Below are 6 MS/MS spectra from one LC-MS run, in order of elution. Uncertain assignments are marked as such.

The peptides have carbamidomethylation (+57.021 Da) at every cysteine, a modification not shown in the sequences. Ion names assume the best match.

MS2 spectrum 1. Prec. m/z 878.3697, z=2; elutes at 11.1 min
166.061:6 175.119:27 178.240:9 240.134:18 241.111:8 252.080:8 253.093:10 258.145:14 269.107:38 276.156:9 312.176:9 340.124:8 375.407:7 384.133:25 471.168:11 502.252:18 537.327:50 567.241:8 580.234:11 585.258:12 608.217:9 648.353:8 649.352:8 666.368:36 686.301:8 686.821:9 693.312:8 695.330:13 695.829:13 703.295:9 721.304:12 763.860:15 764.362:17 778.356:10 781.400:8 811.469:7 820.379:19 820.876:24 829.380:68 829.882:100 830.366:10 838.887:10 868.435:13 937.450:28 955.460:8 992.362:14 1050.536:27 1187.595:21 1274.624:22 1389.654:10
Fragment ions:
| m/z | ion |
|---|---|
| 175.119 | y1 +R |
| 312.176 | y2 +H |
| 537.327 | y4 +PK |
| 666.368 | y5 +E |
| 781.400 | y6 +D |
| 868.435 | y7 +S |
| 269.107 | b2 +MH |
| 384.133 | b3 +D |
| 471.168 | b4 +S |
| 608.217 | b5 +H |
| 721.304 | b6 +L |
| 648.353 | y5-H2O |
| 649.352 | y5-NH3 |
| 764.362 | y6-NH3 |
| 937.450 | y8-H3PO4 |
| 1050.536 | y9-H3PO4 |
| 1187.595 | y10-H3PO4 |
| 1274.624 | y11-H3PO4 |
| 1389.654 | y12-H3PO4 |
| 695.330 | y12-H3PO4 2+ |
| 763.860 | y13-H3PO4 2+ |
| 703.295 | b6-H2O |
| 241.111 | a2 |
| 580.234 | a5 |
| 693.312 | a6 |
| 829.380 | prec-H3PO4 2+ |
| 253.093 | internal HD |
| 340.124 | internal HDS |
| 695.829 | y12-H3PO4 2+ isotope |
| 829.882 | prec-H3PO4 2+ isotope |
ID: MHDSHLS(ph)SDEPKHR, fairly high, 85%; else MHDSHLSS(ph)DEPKHR, very low, 10%

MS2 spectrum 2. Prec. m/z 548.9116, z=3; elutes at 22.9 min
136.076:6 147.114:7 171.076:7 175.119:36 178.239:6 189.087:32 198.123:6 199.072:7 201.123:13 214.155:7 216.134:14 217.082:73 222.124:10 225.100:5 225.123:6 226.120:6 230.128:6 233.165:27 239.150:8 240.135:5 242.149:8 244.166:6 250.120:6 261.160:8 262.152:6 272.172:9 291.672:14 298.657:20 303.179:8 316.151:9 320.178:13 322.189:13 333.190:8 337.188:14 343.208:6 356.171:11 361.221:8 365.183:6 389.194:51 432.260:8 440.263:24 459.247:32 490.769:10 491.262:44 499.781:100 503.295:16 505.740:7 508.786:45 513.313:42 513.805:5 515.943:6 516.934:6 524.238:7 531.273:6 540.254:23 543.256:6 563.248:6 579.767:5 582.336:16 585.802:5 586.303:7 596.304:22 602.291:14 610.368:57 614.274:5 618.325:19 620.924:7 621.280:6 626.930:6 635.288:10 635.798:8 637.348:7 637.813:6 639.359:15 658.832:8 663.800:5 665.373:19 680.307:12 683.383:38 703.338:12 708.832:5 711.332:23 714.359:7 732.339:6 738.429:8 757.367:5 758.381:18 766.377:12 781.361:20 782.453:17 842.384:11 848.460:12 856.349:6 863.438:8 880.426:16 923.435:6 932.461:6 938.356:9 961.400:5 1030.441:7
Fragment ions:
| m/z | ion |
|---|---|
| 175.119 | y1 +R |
| 343.208 | y3 +PA |
| 440.263 | y4 +P |
| 961.400 | y8 |
| 261.160 | b2 +FL |
| 781.361 | b6 |
| 637.348 | y6-H3PO4 |
| 766.377 | y7-H3PO4 |
| 863.438 | y8-H3PO4 |
| 1030.441 | y9-H3PO4 |
| 579.767 | y10-H3PO4 2+ |
| 683.383 | b6-H3PO4 |
| 233.165 | a2 |
| 361.221 | a3 |
ID: FLQKS(ph)PEQS(ph)PPAR, fairly high, 90%

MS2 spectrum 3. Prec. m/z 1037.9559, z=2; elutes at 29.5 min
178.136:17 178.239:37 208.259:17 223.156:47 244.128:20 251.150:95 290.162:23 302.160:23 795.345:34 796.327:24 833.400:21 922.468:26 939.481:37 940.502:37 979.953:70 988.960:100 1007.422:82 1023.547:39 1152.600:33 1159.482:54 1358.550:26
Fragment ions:
| m/z | ion |
|---|---|
| 1023.547 | y10 |
| 1152.600 | y11 +E |
| 251.150 | b2 +HL |
| 223.156 | a2 |
| 988.960 | prec-H3PO4 2+ |
ID: HLS(ph)STSDDEPLSSVNHAAK, very low, 15%; else HLSSTS(ph)DDEPLSSVNHAAK, very low, 15%; else HLSS(ph)TSDDEPLSSVNHAAK, very low, 15%; else HLSST(ph)SDDEPLSSVNHAAK, very low, 10%; else other, low, 45%

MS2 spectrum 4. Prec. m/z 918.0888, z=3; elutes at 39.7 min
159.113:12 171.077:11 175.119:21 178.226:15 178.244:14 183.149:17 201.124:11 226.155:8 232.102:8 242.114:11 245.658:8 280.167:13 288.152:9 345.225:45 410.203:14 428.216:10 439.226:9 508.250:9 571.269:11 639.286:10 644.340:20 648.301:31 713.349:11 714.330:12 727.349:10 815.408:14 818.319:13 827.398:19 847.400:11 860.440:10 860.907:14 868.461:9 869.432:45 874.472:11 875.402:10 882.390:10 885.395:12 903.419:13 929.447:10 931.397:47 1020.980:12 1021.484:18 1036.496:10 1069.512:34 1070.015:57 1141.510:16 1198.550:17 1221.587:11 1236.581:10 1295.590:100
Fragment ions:
| m/z | ion |
|---|---|
| 175.119 | y1 +R |
| 345.225 | y3 +AV |
| 713.349 | y6 +CAH |
| 827.398 | y7 +N |
| 1198.550 | y11 |
| 1295.590 | y12 +P |
| 648.301 | y12 2+ |
| 201.124 | b2 +IS |
| 439.226 | b4 +HT |
| 818.319 | b7 +S(ph)PD |
| 931.397 | b8 +I |
| 1141.510 | b10 +PL |
| 571.269 | b10 2+ |
| 639.286 | y12-H2O 2+ |
| 508.250 | b5-H3PO4 |
ID: ISHTS(ph)PDIPLSTQPGGQENCAHAVR, fairly high, 95%

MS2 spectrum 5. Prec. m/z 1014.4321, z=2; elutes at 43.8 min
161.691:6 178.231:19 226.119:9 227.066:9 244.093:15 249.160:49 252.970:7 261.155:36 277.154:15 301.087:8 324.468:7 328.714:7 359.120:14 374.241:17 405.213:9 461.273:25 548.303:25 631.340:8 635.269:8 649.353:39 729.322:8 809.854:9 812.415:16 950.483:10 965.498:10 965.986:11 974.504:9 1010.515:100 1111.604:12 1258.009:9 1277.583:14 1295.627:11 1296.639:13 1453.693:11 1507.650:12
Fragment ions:
| m/z | ion |
|---|---|
| 261.155 | y3 +GGK |
| 374.241 | y4 +L |
| 461.273 | y5 +S |
| 548.303 | y6 +S |
| 649.353 | y7 +T |
| 812.415 | y8 +Y |
| 1010.515 | y10 +PT |
| 277.154 | b2 +YL |
| 405.213 | b3 +Q |
| 635.269 | b5 +DD |
| 631.340 | y7-H2O |
| 249.160 | a2 |
| 244.093 | internal QD |
| 359.120 | internal QDD |
ID: YLQDDTS(ph)DPTYTSSLGGK, low, 60%; else YLQDDT(ph)SDPTYTSSLGGK, low, 40%

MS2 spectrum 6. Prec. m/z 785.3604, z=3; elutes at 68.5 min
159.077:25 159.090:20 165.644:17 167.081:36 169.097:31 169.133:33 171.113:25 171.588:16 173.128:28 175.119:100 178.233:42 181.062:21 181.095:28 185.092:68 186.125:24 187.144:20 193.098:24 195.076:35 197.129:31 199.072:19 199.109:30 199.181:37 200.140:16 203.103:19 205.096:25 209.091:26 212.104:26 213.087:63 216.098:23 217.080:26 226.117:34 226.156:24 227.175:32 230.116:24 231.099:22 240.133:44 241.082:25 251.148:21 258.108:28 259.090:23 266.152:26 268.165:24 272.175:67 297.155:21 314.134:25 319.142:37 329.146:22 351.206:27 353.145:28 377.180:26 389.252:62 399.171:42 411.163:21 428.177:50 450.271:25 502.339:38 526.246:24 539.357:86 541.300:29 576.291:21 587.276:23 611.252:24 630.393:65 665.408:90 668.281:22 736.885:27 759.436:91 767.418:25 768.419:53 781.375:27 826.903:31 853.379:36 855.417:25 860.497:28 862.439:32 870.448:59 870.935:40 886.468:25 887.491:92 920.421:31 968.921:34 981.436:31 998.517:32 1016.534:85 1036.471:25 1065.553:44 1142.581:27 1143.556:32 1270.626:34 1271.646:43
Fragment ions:
| m/z | ion |
|---|---|
| 175.119 | y1 +R |
| 389.252 | y3 +TI |
| 502.339 | y4 +L |
| 630.393 | y5 +Q |
| 759.436 | y6 +E |
| 887.491 | y7 +Q |
| 1016.534 | y8 +E |
| 231.099 | b2 +ET |
| 186.125 | y3-H2O 2+ |
| 998.517 | y8-H2O |
| 870.448 | y15-H3PO4 2+ |
| 213.087 | b2-H2O |
| 314.134 | b3-H2O |
| 428.177 | b5-H2O |
| 203.103 | a2 |
| 216.098 | internal TGG |
| 226.117 | internal GAP |
ID: ETTGGAPTMS(ph)PDLEQEQLTIR, medium, 75%; else ETTGGAPT(ph)MSPDLEQEQLTIR, very low, 10%; else other, very low, 15%

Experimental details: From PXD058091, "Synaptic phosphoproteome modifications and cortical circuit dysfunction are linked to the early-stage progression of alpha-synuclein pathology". Species of origin: Mus musculus. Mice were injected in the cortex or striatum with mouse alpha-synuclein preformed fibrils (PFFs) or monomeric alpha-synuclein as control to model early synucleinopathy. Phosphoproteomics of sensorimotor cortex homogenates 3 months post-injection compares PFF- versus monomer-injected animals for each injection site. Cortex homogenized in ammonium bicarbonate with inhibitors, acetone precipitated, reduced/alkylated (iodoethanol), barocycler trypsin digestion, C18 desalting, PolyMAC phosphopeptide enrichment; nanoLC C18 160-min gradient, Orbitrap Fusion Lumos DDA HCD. Sample details: strain: C57; material: sensorimotor cortex homogenate; treatment: monomeric alpha-synuclein (control); time: 3 months post-injection; extract: phosphopeptide enrichment (PolyMAC). Peptides were produced with trypsin as the protease. For these measurements the instrument was Orbitrap Fusion Lumos and fragmentation was done by HCD.